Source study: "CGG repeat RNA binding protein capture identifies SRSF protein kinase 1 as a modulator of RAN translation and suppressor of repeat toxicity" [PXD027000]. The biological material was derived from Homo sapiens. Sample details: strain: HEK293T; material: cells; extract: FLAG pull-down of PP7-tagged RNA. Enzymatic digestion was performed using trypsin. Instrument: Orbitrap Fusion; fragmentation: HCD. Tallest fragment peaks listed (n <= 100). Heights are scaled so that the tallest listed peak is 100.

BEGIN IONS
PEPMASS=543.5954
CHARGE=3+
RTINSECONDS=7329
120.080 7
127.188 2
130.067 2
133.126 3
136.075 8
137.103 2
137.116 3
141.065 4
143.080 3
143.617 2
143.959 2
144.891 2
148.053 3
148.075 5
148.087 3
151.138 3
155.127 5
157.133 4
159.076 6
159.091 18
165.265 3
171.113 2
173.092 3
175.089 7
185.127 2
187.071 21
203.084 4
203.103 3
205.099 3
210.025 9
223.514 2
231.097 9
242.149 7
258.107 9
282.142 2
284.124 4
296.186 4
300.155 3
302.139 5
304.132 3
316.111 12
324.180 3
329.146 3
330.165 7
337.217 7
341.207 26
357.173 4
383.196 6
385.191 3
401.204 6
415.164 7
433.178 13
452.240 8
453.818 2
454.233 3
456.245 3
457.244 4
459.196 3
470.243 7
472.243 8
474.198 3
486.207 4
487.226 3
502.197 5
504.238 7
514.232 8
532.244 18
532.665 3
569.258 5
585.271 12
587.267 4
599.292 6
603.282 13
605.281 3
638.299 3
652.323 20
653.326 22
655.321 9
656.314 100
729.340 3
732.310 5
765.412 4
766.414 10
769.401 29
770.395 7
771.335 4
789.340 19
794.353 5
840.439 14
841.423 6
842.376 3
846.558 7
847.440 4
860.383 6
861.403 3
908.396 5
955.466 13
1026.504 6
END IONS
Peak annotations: 155.127 y1 +K[Label:13C(6)15N(2)]; 341.207 y2 +W; 470.243 y3 +E; 599.292 y4 +E; 300.155 y4²⁺; 656.314 y5 +G; 769.401 y6 +L; 840.439 y7 +A; 955.466 y8 +D; 1026.504 y9 +A; 203.084 b2 +MA; 304.132 b3 +T; 433.178 b4 +E; 532.244 b5 +V; 603.282 b6 +A; 789.340 b8 +AD; 860.383 b9 +A; 137.116 y1-H2O; 324.180 y2-NH3; 452.240 y3-H2O; 638.299 y5-H2O; 415.164 b4-H2O; 514.232 b5-H2O; 585.271 b6-H2O; 771.335 b8-H2O; 842.376 b9-H2O; 175.089 a2; 143.080 int(AA); 157.133 int(AL-CO); 159.076 int(AD-CO); 171.113 int(VA); 173.092 int(AT); 185.127 int(AL); 187.071 int(AD); 203.103 int(TE-CO); 231.097 int(TE); 242.149 int(VAA); 258.107 int(AAD); 329.146 int(AADA); 330.165 int(TEV); 401.204 int(ATEV); 502.197 int(GEEW); 159.091 Imm-W
Putative peptide: MATEVAADALGEEWK[Label:13C(6)15N(2)]
Conf.: high, 99%
Competing matches: none close
Elemental formula: C64[13C]6H109N15[15N]2O25S
Calculated mass: 1627.7643 Da
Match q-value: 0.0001
Protein's organism: Homo sapiens
Residues whose order the peaks leave open: M1-A2